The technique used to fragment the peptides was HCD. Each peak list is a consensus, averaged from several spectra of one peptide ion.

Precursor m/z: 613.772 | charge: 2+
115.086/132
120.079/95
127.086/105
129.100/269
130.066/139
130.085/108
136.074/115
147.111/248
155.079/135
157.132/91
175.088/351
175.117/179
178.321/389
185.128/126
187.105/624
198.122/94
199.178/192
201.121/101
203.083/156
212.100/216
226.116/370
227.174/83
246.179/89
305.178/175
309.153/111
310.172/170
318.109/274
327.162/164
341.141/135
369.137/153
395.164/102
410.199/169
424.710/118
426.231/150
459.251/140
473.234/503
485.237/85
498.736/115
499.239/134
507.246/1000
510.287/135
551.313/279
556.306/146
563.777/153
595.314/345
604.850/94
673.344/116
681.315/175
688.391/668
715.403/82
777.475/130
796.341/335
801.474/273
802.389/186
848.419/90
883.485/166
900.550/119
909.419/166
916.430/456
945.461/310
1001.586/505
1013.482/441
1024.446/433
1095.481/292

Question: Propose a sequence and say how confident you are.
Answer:
1) MADLDNFDSAK (prob. 0.99)

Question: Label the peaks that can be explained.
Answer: 120.079 (immonium F); 129.100 (y1-H2O+); 130.085 (y1-NH3+); 147.111 (y1+); 175.088 (a2+); 201.121 (y2-NH3+); 203.083 (b2+); 305.178 (y3+); 318.109 (b3+); 681.315 (y6+); 796.341 (y7+); 909.419 (y8+); 1024.446 (y9+); 1095.481 (y10+)